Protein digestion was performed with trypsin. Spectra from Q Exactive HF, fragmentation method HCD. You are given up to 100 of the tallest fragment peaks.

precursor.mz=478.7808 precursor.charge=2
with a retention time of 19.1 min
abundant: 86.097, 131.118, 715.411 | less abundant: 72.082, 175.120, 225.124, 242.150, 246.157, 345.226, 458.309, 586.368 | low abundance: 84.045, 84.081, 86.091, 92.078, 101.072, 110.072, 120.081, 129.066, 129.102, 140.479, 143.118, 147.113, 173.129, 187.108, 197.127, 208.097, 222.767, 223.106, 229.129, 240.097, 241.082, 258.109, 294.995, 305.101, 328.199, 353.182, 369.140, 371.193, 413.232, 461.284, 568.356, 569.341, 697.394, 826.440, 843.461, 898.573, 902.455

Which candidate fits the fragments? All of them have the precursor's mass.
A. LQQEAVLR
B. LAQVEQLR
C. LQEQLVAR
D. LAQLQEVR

Answer: C (LQEQLVAR). b and y ion matches: 5 for A, 2 for B, 8 for C and 2 for D.

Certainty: 99%
Assigned peaks: 72.082 is immonium V, 84.045 is immonium E-H2O, 86.097 is immonium L/I, 101.072 is immonium Q, 175.120 is y1, 225.124 is b2-NH3, 229.129 is y2-NH3, 240.097 is internal QE-H2O, 242.150 is b2, 246.157 is y2, 258.109 is internal QE, 328.199 is y3-NH3, 345.226 is y3, 353.182 is b3-H2O, 371.193 is b3, 413.232 is y7-H2O(2+), 458.309 is y4, 569.341 is y5-NH3, 586.368 is y5, 697.394 is y6-H2O, 715.411 is y6, 826.440 is y7-NH3